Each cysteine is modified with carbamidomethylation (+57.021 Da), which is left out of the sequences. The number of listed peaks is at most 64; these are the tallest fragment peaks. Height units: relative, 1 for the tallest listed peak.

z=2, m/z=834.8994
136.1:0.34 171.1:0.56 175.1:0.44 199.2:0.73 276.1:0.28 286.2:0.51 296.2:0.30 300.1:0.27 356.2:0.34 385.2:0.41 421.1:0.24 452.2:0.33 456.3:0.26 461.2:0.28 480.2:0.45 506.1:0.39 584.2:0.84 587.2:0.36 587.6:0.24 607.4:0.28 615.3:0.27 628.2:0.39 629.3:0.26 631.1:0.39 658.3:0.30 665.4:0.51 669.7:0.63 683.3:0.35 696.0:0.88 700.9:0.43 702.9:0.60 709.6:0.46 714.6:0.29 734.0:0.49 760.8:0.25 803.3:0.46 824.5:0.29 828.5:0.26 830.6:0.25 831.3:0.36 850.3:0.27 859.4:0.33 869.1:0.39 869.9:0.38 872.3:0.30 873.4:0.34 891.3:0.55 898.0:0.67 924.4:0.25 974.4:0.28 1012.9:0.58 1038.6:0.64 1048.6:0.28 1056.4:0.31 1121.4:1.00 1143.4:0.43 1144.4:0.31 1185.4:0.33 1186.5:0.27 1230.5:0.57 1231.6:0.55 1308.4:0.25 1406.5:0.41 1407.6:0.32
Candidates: {"VVADVFDSNESM(ox)LAR": 0.90}
PTMs: oxidation on M12
Explained intensity: 15%
Backbone bonds with an ion: 6 of 14
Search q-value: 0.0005
Observed mass: 1667.784 Da
Annotated peaks: 175.1 (y1), 506.1 (y4), 1038.6 (y9), 1185.4 (y10), 199.2 (b2), 385.2 (b4), 171.1 (a2), 456.3 (a5), 1186.5 (y10 isotope)

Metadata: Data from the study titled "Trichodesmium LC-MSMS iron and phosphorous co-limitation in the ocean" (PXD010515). The sample under study is from Trichodesmium erythraeum IMS101. The sample: strain: IMS101. The proteins underwent trypsin digestion. Data were collected on Orbitrap Fusion. The fragment scans are low resolution (about ±0.5 m/z).